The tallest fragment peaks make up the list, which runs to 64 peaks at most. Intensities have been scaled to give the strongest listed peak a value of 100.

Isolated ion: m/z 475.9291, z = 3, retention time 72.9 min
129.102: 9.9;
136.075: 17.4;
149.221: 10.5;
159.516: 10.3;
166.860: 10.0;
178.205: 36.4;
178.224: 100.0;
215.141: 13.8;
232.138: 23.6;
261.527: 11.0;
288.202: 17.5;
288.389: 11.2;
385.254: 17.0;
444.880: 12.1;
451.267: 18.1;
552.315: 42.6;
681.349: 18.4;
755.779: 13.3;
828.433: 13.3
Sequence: IK[+114.0429]LEFETYLR, probability 99%
PTMs: a diglycine remnant of ubiquitin on K2 | Theoretical neutral mass: 1424.7664 Da | Share of listed intensity explained: 31% | Bonds covered: 5 of 9 | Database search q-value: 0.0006 | Protein's organism: Homo sapiens | Measured neutral mass: 1424.765 Da | Order not fixed by the main ion series: I1-E4, L9-R10
Assigned peaks: 552.315 [y4], 681.349 [y5], 451.267 [y3], 288.202 [y2], 136.075 [imm(Y)], 828.433 [y6]

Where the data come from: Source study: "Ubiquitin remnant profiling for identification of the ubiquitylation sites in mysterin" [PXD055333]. Sample origin: Homo sapiens. The sample: strain: HEK293T; material: cells; genotype: mysterin ATPase mutant (K2426A/K2775A) overexpression; extract: K-ε-GG ubiquitin remnant peptide enrichment. Cleavage enzyme: trypsin. Note that the data were acquired on Orbitrap Fusion Lumos with HCD fragmentation.